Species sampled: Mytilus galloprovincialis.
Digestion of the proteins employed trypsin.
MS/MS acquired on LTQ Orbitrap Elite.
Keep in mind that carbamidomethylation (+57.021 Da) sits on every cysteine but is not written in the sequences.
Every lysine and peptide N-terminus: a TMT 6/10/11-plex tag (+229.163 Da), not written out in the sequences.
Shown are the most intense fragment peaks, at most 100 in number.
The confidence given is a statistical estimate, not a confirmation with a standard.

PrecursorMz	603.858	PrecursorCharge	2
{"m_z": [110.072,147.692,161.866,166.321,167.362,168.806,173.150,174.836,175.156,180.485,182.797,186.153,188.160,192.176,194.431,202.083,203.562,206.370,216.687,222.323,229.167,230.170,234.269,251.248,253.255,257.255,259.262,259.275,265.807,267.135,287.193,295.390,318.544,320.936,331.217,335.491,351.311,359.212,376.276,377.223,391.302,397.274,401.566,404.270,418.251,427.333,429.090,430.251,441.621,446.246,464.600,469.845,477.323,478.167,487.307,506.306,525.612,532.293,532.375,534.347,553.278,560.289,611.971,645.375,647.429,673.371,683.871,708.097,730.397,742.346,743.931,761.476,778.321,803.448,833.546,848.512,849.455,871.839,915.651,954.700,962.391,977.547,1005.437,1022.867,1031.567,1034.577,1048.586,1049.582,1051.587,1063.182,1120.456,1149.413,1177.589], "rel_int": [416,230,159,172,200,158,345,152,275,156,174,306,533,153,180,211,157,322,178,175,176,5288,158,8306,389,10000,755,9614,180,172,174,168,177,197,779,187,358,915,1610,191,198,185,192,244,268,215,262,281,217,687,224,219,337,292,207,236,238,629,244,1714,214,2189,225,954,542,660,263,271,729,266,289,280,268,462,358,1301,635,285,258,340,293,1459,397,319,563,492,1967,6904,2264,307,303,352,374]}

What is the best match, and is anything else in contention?
1. ESNIGTK | 99%

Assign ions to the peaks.
230.170 is whole tag, 560.289 is b3, 534.347 is y3, 376.276 is y1, 848.512 is y6, 645.375 is a4, 359.212 is b1, 331.217 is a1, 730.397 is b5, 446.246 is b2, 673.371 is b4, 532.293 is a3, 647.429 is y4, 477.323 is y2, 761.476 is y5, 418.251 is a2